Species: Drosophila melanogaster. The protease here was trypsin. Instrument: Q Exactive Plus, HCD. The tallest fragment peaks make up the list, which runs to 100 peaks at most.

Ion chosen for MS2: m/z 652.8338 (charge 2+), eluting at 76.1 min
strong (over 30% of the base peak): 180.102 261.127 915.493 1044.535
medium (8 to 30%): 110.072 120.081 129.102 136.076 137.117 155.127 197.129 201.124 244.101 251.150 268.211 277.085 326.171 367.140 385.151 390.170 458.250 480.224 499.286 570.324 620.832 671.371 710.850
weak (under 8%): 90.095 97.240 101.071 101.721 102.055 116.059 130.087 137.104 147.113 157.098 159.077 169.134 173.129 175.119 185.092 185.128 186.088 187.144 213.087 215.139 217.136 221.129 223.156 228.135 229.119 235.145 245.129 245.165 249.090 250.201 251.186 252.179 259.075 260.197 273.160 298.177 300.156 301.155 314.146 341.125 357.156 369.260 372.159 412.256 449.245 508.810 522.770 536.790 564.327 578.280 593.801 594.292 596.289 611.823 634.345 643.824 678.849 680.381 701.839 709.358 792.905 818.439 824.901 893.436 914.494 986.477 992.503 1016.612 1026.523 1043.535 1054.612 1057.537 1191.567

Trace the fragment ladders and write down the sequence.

With a charge of 2+, the precursor at m/z 652.8338 amounts to 1303.653 Da as a neutral molecule.

With water plus a proton (19.018) as the starting point, the y ladder from the C-terminus reads:
y1 185.128: +166.110 = R(+10.01)
y3 412.256: +227.128 = a gap (could be A + R, or L/I + N, or Q + V, in either order)
y4 499.286: +87.030 = S
y5 570.324: +71.038 = A
y6 671.371: +101.047 = T
y7 818.439: +147.068 = F
y8 915.493: +97.054 = P
y9 1044.535: +129.042 = E
y10 1191.567: +147.032 = M(+15.99)
From the final y ion to the full peptide (MH+): 113.09 = L/I

b series, N-terminal residue first, counted from a proton (1.007):
b2 261.127: +260.120 = a gap (could be L/I + M(+15.99), or P + Y, in either order)
b3 390.170: +129.043 = E

That gives LM(+15.99)EPFTAS(227.128 Da)R(+10.01); these steps do not settle the rest. I and L are not distinguished.

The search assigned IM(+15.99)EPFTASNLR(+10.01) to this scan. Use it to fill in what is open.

NL weighs 227.127, for the gap of 227.128.
The whole peptide comes to 1303.647 Da, against 1303.653 measured.

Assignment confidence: 99%
Peak annotations:
185.128 y1
412.256 y3
499.286 y4
570.324 y5
671.371 y6
818.439 y7
915.493 y8
458.250 y8^2
1044.535 y9
522.770 y9^2
1191.567 y10
596.289 y10^2
261.127 b2
390.170 b3
449.245 y8-H2O^2
1026.523 y9-H2O
197.129 b2-CH4SO
326.171 b3-CH4SO
372.159 b3-H2O
620.832 precursor-CH4SO^2
643.824 precursor-H2O^2
102.055 immonium E
120.081 immonium F